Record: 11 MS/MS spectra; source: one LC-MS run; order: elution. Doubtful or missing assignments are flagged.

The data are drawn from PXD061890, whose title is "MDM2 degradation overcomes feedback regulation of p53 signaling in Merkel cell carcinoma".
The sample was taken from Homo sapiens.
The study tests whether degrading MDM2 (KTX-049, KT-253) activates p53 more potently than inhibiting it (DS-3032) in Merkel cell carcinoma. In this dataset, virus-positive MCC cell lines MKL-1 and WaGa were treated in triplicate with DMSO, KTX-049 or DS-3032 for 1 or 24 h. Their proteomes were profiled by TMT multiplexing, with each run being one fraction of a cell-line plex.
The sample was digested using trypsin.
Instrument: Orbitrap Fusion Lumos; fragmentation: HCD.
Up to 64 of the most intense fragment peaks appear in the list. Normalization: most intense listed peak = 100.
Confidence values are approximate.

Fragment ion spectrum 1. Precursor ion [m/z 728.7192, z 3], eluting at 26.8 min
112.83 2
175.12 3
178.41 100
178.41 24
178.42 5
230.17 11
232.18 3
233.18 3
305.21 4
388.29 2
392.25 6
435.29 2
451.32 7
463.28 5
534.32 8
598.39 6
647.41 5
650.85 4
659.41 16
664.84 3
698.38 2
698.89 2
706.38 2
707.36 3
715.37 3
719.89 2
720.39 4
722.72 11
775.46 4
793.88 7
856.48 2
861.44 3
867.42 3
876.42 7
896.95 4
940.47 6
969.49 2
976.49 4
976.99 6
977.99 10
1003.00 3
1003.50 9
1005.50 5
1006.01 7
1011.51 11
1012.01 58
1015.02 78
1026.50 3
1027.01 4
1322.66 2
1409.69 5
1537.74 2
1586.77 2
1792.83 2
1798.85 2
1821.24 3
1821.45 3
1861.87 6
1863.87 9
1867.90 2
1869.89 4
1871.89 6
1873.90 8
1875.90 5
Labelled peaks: 305.21 is whole tag, 392.25 is b1, 435.29 is a2, 451.32 is y1, 463.28 is b2, 534.32 is b3, 598.39 is y2, 647.41 is b4, 722.72 is prec-H2O^3, 775.46 is b5, 861.44 is y12^2, 896.95 is y13^2, 1322.66 is y8, 1409.69 is y9, 1537.74 is y10, 1586.77 is b12
Peptide matches:
* (tmtpro)-SAALQSTQSQEEFK(tmtpro) + a sodium ion in place of a proton (+21.982 Da) (site open) (40%)

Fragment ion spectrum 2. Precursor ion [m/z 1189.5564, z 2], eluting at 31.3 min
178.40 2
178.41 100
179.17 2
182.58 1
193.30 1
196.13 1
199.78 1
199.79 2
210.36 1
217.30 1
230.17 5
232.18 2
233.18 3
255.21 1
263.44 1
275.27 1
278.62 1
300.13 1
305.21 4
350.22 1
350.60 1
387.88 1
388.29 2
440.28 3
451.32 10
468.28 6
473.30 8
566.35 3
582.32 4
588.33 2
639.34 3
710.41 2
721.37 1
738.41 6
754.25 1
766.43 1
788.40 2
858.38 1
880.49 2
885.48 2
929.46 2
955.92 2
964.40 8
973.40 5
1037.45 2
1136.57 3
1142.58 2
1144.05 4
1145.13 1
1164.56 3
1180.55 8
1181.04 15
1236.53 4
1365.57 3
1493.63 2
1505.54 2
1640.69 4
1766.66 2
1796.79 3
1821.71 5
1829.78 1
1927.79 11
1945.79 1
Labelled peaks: 305.21 is whole tag, 440.28 is a1, 451.32 is y1, 468.28 is b1, 566.35 is y2, 582.32 is b2, 639.34 is b3, 710.41 is a4, 738.41 is b4, 788.40 is y4, 885.48 is b5, 955.92 is y13^2, 1142.58 is b7, 1180.55 is prec-H2O^2, 1181.04 is prec-NH3^2, 1236.53 is y7, 1365.57 is y8, 1493.63 is y9, 1640.69 is y10, 1796.79 is y12, 1927.79 is b13
Peptide matches:
* (tmtpro)-YNGVFQEC(cam)C(cam)QAEDK(tmtpro) + a sodium ion in place of a proton (+21.982 Da) (site open) (90%)
From protein: Albumin (ALB, P02769)
Location: 184-197

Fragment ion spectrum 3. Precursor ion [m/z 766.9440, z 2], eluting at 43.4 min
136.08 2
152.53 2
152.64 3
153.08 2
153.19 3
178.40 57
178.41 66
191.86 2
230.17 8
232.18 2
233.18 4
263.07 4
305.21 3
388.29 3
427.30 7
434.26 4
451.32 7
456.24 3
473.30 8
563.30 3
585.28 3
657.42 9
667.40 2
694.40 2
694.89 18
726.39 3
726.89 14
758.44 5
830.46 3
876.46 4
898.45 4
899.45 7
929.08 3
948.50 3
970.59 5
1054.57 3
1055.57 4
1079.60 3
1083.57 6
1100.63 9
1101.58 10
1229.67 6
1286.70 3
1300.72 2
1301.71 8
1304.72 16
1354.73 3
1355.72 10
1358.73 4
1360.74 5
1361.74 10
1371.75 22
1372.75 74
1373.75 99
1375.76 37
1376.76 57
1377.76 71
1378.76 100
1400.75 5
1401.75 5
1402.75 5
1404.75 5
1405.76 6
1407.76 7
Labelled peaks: no assignments
Peptide matches: no peptide assigned

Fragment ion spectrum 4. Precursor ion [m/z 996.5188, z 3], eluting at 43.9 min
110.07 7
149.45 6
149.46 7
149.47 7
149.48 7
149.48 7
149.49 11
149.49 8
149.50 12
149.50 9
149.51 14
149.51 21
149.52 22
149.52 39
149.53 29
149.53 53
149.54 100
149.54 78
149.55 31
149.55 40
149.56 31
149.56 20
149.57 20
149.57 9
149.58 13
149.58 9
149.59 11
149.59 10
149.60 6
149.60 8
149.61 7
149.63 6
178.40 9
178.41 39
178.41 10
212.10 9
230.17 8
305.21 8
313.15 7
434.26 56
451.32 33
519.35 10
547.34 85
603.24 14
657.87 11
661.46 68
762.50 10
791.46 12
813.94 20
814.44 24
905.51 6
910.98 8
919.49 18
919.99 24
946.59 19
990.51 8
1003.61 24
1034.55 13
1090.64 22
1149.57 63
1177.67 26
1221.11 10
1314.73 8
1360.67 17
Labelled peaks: 110.07 is immonium H, 212.10 is internal-PN, 305.21 is whole tag, 313.15 is internal-PNT, 434.26 is b1, 451.32 is y1, 519.35 is a2, 547.34 is b2, 603.24 is internal-PFNED, 657.87 is y10^2, 661.46 is y3, 762.50 is y4, 791.46 is b4, 813.94 is y13^2, 814.44 is y13^2+i, 905.51 is b5, 910.98 is y15-NH3^2, 919.49 is y15^2, 919.99 is y15^2+i, 946.59 is y6, 990.51 is prec-NH3^3, 1003.61 is y7, 1034.55 is b6, 1090.64 is y8, 1149.57 is b7, 1177.67 is y9, 1314.73 is y10, 1360.67 is b9
Peptide matches:
* (tmtpro)-EIPFNEDPNPNTHSSGPSTPLK(tmtpro) as its M+1 isotope (99%)
Chemical formula: C119[13C]14H206N30[15N]4O43
From protein: C2 domain-containing protein 5 (C2CD5, Q86YS7)
Location: 267-288

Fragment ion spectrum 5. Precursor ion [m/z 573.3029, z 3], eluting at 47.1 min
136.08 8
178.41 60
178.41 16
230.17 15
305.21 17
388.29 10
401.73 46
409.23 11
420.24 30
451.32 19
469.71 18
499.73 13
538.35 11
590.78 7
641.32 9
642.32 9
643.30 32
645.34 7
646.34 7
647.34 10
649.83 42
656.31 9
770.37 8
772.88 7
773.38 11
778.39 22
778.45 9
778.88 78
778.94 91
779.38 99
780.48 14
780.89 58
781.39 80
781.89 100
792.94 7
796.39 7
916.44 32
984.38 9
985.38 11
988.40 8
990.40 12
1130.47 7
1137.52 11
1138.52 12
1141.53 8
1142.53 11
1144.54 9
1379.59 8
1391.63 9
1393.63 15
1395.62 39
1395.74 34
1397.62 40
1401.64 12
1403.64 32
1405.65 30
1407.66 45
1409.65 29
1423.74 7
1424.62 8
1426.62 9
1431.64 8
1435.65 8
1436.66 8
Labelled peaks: no assignments
Peptide matches: no reliable match

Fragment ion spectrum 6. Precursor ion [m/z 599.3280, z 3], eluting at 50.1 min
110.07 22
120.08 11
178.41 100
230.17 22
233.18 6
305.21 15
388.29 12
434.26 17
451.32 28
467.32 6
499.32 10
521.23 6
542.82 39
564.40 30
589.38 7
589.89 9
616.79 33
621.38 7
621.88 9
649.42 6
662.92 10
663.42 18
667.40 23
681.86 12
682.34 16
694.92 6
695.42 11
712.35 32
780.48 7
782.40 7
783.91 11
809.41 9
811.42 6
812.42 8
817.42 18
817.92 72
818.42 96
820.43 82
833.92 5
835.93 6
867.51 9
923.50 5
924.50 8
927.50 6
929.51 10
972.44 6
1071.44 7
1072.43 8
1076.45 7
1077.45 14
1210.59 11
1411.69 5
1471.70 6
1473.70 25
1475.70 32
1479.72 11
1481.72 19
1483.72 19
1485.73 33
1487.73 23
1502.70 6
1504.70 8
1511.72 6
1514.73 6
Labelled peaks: 305.21 is whole tag, 434.26 is b1, 451.32 is y1, 542.82 is y7^2, 564.40 is y2, 681.86 is y9^2, 712.35 is b3
Peptide matches:
* (tmtpro)-EYDQALADLK(tmtpro) with a sodium ion in place of a proton (+21.982 Da); the site is not settled (25%)

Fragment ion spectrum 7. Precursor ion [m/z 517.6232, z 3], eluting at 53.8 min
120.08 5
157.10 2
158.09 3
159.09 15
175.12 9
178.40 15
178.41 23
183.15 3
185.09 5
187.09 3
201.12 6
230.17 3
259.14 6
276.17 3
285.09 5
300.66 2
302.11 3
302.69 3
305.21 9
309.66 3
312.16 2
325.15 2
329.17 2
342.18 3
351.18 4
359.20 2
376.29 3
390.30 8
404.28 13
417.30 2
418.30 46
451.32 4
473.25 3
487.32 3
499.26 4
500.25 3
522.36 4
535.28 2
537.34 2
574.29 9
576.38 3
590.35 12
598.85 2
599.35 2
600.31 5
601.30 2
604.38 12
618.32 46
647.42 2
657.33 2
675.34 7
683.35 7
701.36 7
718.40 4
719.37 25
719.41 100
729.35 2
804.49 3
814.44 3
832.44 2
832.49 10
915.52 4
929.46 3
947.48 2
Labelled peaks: 157.10 is internal-TT(-h2o)-CO, 158.09 is y1-NH3, 159.09 is immonium W, 175.12 is y1, 185.09 is internal-TT(-h2o), 259.14 is y5^2, 276.17 is y2, 300.66 is y6-H2O^2, 302.11 is internal-WD, 305.21 is whole tag, 309.66 is y6^2, 342.18 is y3-NH3, 351.18 is y7-H2O^2, 359.20 is y3, 390.30 is a1, 418.30 is b1, 499.26 is y5-H2O, 500.25 is y5-NH3, 576.38 is a2, 600.31 is y6-H2O, 601.30 is y6-NH3, 604.38 is b2, 618.32 is y6, 701.36 is y7-H2O, 719.37 is y7, 719.41 is b3, 804.49 is a4, 814.44 is y8-H2O, 832.49 is b4, 915.52 is b5-H2O, 929.46 is y9-H2O, 947.48 is y9
Peptide matches:
* (tmtpro)-LWDLTTGTT(-h2o)TR (75%)
* (tmtpro)-LWDLTT(-h2o)GTTTR (5%)
* (tmtpro)-LWDLTTGTTT(-h2o)R (5%)
From protein: Small ribosomal subunit protein RACK1 (RACK1, P63244)
Location: 89-99

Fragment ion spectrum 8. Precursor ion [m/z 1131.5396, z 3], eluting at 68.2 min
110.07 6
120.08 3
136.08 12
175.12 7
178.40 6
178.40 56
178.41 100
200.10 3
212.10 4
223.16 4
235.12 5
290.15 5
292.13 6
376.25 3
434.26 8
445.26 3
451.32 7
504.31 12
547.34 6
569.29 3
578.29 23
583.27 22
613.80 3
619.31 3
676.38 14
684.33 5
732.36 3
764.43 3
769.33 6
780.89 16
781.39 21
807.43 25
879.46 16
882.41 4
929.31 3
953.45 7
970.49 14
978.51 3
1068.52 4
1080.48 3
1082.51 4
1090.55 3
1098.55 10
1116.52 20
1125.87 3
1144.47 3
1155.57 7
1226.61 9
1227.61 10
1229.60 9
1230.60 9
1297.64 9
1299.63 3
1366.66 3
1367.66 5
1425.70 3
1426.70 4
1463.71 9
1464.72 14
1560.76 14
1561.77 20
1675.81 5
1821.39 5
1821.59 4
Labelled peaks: 110.07 is immonium H, 136.08 is immonium Y, 175.12 is y1, 200.10 is internal-AQ, 235.12 is internal-PH, 292.13 is internal-YQ, 434.26 is b1, 445.26 is internal-PPHI, 547.34 is b2, 583.27 is y4, 676.38 is b3, 732.36 is y12^2, 769.33 is y6, 780.89 is y13^2, 781.39 is y13^2+i, 807.43 is b4, 882.41 is y7, 953.45 is y8, 970.49 is b5, 1082.51 is b16^2, 1098.55 is b6, 1116.52 is y9, 1125.87 is prec-NH3^3, 1155.57 is b7, 1226.61 is b8, 1227.61 is b8+i, 1229.60 is y10, 1230.60 is y10+i, 1297.64 is b9, 1366.66 is y11, 1425.70 is b10, 1426.70 is b10+i, 1463.71 is y12, 1464.72 is y12+i, 1560.76 is y13, 1561.77 is y13+i
Peptide matches:
* (tmtpro)-EIEMYQGAAQYEN(deam)PPHIYALADNMYR (55%)
* (tmtpro)-EIEMYQGAAQYENPPHIYALADNMYR as its M+1 isotope (35%)
From protein: Unconventional myosin-Ie (MYO1E, Q12965)
Location: 72-97

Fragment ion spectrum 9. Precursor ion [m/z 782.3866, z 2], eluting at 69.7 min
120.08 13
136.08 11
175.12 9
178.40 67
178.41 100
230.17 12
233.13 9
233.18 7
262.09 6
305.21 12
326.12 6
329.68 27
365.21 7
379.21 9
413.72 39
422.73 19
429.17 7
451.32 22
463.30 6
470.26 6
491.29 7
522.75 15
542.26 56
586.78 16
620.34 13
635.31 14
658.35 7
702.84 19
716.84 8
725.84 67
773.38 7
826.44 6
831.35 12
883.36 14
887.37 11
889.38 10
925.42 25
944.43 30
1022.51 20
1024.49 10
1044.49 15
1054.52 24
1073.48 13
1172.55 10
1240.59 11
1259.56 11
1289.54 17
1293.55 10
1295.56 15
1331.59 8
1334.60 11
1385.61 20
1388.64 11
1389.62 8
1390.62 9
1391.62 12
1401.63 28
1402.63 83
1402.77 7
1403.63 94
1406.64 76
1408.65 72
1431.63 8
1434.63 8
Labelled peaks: 136.08 is immonium Y, 305.21 is whole tag, 463.30 is a1, 491.29 is b1, 620.34 is b2, 773.38 is prec-H2O^2, 831.35 is y7, 944.43 is y8, 1044.49 is b6, 1073.48 is y9, 1172.55 is b7
Peptide matches:
* (tmtpro)-WELSSDQPYL + a sodium ion in place of a proton (+21.982 Da) (site open) (40%)

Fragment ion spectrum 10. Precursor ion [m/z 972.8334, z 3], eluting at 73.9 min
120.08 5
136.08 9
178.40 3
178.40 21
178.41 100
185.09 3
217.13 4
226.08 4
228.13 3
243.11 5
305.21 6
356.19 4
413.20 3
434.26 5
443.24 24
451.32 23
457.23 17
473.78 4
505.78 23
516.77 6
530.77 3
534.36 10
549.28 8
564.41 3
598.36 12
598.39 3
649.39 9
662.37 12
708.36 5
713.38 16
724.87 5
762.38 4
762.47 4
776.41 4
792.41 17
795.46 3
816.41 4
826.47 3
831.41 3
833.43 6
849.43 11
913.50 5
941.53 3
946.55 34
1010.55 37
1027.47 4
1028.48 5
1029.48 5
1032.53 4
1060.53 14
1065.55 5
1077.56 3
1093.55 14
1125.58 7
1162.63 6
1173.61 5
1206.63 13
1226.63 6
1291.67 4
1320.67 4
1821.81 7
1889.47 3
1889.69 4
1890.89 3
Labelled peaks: 120.08 is immonium F, 305.21 is whole tag, 356.19 is internal-LNQ, 413.20 is internal-DPSL, 434.26 is b1, 451.32 is y1, 473.78 is y6-CH4SO^2, 505.78 is y6^2, 534.36 is y2-CH4SO, 549.28 is b2, 598.36 is y2, 649.39 is y3-CH4SO, 662.37 is b3, 713.38 is y3, 762.47 is y4-CH4SO, 776.41 is b4, 816.41 is b5-NH3, 826.47 is y4, 833.43 is b5, 913.50 is y5, 946.55 is y6-CH4SO, 1010.55 is y6, 1065.55 is a7, 1093.55 is b7, 1125.58 is y7, 1162.63 is y8-CH4SO, 1206.63 is b8, 1226.63 is y8, 1291.67 is y9-CH4SO, 1320.67 is b9
Peptide matches:
* (tmtpro)-EDLNGP(ox)FLNQLETDPSLDM(ox)K(tmtpro) (70%)

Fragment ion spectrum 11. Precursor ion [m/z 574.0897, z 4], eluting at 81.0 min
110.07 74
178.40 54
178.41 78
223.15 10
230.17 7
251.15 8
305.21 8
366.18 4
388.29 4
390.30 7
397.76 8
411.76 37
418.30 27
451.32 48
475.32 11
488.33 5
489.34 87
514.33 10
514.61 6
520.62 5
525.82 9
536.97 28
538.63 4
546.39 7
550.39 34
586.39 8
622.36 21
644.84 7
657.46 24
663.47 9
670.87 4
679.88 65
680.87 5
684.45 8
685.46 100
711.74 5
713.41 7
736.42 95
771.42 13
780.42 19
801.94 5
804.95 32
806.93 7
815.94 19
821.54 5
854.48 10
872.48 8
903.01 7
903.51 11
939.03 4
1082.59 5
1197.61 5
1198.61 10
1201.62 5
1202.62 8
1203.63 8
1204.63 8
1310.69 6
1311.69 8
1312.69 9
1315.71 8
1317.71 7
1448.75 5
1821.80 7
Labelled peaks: 110.07 is immonium H, 223.15 is internal-HI-CO, 251.15 is internal-HI, 305.21 is whole tag, 366.18 is internal-HID, 390.30 is a1, 411.76 is b5^2, 418.30 is b1, 451.32 is y1, 489.34 is b2, 525.82 is b7^2, 536.97 is y12^3, 550.39 is y2, 586.39 is b3, 622.36 is y9^2, 644.84 is b9^2, 657.46 is a4, 663.47 is y3, 670.87 is y10-H2O^2, 679.88 is y10^2, 685.46 is b4, 736.42 is y11^2, 771.42 is b12-H2O^2, 780.42 is b12^2, 804.95 is y12^2, 806.93 is b13-H2O^2, 815.94 is b13^2, 821.54 is y5, 854.48 is y13^2, 872.48 is b14^2, 903.01 is y14^2, 903.51 is y14^2+i
Peptide matches:
* (tmtpro)-IAPVHIDSEAISALVK(tmtpro) + a sodium ion in place of a proton (+21.982 Da) (site open) (90%)
From protein: Sister chromatid cohesion protein PDS5 homolog A (PDS5A, Q29RF7)
Location: 618-633